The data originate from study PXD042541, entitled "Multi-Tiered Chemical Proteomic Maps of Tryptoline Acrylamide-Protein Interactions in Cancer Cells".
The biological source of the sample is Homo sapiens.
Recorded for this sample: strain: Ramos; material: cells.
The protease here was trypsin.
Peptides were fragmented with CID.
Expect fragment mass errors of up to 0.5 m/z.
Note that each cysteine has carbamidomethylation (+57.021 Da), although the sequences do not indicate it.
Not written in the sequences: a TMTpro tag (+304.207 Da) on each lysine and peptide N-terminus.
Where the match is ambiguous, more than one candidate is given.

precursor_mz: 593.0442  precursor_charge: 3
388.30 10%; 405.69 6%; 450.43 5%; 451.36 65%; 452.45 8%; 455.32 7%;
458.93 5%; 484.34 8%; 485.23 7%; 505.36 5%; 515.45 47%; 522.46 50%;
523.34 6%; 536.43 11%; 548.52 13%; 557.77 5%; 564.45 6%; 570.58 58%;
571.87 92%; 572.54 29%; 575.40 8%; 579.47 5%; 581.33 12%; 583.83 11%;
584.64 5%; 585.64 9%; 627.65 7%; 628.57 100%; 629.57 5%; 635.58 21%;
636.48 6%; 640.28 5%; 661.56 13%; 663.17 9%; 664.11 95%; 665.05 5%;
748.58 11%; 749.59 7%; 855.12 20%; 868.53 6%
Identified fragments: 451.36 (y1); 452.45 (y1 iso1); 458.93 (b6 2+); 515.45 (b7 2+); 522.46 (y2); 523.34 (y2 iso1); 571.87 (b8 2+); 628.57 (b9 2+); 635.58 (y3); 636.48 (y3 iso1); 664.11 (b10 2+); 748.58 (y4); 749.59 (y4 iso1)
Ranked matches:
- TVPEGQIILAK, probability 99%
Modifications: only the fixed ones | Elemental formula: C69[13C]14H143N15[15N]4O22 | Bonds covered: 5 of 10 | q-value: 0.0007 | Taxon: Homo sapiens